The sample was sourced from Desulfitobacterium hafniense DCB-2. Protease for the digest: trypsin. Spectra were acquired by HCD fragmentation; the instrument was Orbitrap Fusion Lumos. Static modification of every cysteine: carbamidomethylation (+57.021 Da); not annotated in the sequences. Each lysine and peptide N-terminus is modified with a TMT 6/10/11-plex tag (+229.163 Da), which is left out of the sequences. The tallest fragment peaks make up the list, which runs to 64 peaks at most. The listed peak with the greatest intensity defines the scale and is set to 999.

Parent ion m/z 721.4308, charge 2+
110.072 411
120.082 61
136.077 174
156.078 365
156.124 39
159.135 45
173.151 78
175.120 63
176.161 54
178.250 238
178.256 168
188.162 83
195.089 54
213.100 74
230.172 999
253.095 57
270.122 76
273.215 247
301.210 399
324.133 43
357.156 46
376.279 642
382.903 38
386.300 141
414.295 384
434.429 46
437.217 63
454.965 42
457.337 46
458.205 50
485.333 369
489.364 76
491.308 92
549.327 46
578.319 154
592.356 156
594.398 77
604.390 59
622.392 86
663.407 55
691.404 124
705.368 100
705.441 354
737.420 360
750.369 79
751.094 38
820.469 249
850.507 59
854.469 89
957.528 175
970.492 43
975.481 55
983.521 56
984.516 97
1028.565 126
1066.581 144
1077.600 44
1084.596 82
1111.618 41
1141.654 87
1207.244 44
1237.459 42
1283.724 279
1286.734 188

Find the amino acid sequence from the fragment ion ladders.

Neutral mass 1440.847 Da (precursor m/z 721.4308, 2+).

In the y series, reading runs from the C-terminus and begins at water plus a proton (19.018):
y1 376.279: +357.261 = K(+229.16)
y2 491.308: +115.029 = D
y3 592.356: +101.048 = T
y4 705.441: +113.085 = L/I
y5 820.469: +115.028 = D
y6 957.528: +137.059 = H
y7 1028.565: +71.037 = A
y8 1141.654: +113.089 = L/I
Mass difference, last y ion to MH+: 300.20 = A with the terminal +229.16

b series, read from the N-terminus, beginning at a proton (1.007):
b1 301.210: +300.203 = A with the terminal +229.16
b2 414.295: +113.085 = L/I
b3 485.333: +71.038 = A
b4 622.392: +137.059 = H
b5 737.420: +115.028 = D
b6 850.507: +113.087 = L/I
b8 1066.581: +216.074 = a gap, perhaps D + T, or E + S
Remainder from the last b ion to MH+ minus water: 357.26 = K(+229.16)

Peptide: ALAHDLTDK | calculated mass: 1440.834 Da. Note that the steps do not separate L from I.

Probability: 99%
Ion assignments: 110.07 imm H, 230.17 tag ion, 253.10 int HD, 273.22 a1+, 301.21 b1+, 324.13 int AHD, 376.28 y1+, 386.30 a2+, 414.30 b2+, 437.22 int LAHD, 457.34 a3+, 485.33 b3+, 491.31 y2+, 592.36 y3+, 594.40 a4+, 622.39 b4+, 705.44 y4+, 737.42 b5+, 820.47 y5+, 850.51 b6+, 957.53 y6+, 1028.57 y7+, 1066.58 b8+, 1141.65 y8+